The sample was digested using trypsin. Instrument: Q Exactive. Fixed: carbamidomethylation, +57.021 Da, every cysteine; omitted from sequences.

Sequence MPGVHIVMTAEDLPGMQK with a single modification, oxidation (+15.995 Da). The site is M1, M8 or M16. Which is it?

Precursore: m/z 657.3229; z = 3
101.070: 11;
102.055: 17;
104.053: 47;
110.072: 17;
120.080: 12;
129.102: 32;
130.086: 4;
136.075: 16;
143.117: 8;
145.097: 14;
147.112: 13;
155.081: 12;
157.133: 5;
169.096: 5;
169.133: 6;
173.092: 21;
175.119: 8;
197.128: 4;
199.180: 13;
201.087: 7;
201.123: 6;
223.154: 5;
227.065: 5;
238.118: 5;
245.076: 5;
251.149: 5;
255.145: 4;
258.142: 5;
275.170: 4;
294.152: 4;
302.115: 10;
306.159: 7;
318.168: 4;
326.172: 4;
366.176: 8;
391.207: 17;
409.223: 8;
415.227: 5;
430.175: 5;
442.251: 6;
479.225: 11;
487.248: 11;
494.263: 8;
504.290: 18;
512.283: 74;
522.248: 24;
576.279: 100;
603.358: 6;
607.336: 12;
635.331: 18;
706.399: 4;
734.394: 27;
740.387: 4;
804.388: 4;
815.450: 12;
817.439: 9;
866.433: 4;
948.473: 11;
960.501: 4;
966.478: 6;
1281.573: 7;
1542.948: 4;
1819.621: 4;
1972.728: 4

With the modification at M16, the peptide reads MPGVHIVMTAEDLPGM(ox)QK. Modification at M16 explains y4 at 479.225, y5 at 576.279 and b12 at 1281.573; modification at M8 does not. The ions b5 at 522.248, y5 at 576.279 and b7 at 734.394 fit M16 and not M1.

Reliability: very high, 99%
Fragment annotation: 576.28 -> y5, 512.28 -> y5-CH4SO, 104.05 -> imm. M, 129.10 -> y1-H2O, 734.39 -> b7, 522.25 -> b5, 635.33 -> b6, 504.29 -> int. PGVHI, 110.07 -> imm. H, 102.06 -> imm. E, 391.21 -> int. PGVH, 147.11 -> y1, 607.34 -> a6, 948.47 -> b9-H2O, 101.07 -> imm. Q, 479.23 -> y4, 302.12 -> int. PGM(ox), 1281.57 -> b12, 966.48 -> b9, 603.36 -> int. PGVHIV, 430.18 -> int. PGM(ox)Q, 415.23 -> y4-CH4SO, 258.14 -> y2-NH3, 130.09 -> y1-NH3, 294.15 -> int. GVH, 326.17 -> int. DLP, 740.39 -> y7-CH4SO, 275.17 -> y2, 706.40 -> a7, 318.17 -> b6++, 804.39 -> y7